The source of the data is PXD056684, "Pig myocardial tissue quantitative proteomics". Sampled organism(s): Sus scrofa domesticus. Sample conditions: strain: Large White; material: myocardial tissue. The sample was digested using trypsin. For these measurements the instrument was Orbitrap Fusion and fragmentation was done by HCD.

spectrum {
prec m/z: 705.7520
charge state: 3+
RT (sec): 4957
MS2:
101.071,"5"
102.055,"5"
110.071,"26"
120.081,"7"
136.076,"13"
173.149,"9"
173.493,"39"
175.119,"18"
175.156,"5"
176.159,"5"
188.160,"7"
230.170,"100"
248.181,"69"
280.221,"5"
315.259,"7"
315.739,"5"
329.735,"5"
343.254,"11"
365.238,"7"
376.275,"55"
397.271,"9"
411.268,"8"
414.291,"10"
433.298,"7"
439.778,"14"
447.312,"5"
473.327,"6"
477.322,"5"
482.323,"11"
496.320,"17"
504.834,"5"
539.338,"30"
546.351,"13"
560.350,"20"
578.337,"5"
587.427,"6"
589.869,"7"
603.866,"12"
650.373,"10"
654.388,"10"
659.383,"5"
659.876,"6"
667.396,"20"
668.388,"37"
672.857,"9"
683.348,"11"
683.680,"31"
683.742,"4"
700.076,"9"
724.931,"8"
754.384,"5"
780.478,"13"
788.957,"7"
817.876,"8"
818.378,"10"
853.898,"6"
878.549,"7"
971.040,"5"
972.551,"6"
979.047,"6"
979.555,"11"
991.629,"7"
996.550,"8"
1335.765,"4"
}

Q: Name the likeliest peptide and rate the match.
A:
- (+229.16)-K(+229.16)AYGLQSELQYK(+229.16) [99%]

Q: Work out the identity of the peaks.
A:
376.275: y1 +K(+229.16)
539.338: y2 +Y
667.396: y3 +Q
780.478: y4 +L
996.550: y6 +SE
587.427: b1 +(+229.16)-K(+229.16)
329.735: b2^2+ +A
411.268: b3^2+ +Y
878.549: b4 +G
439.778: b4^2+
991.629: b5 +L
496.320: b5^2+
560.350: b6^2+ +Q
603.866: b7^2+ +S
1335.765: b8 +E
668.388: b8^2+
724.931: b9^2+ +L
788.957: b10^2+ +Q
650.373: y3-NH3
659.383: b8-H2O^2+
659.876: b8-NH3^2+
700.076: p-NH3^3+
101.071: Q immonium
102.055: E immonium
136.076: Y immonium
230.170: intact tag

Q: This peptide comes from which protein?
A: Nebulin-related-anchoring protein (NRAP, A0A8D1FTZ5), residues 672 to 683; it is shared, with other genes numbering 19.

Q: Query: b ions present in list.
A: b1, b2, b3, b4, b5, b6, b7, b8, b9 and b10.

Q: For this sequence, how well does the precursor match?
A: Theory gives m/z 705.7521; the error is then -0.1 ppm.

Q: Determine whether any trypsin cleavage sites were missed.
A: 1, C-terminal to K1.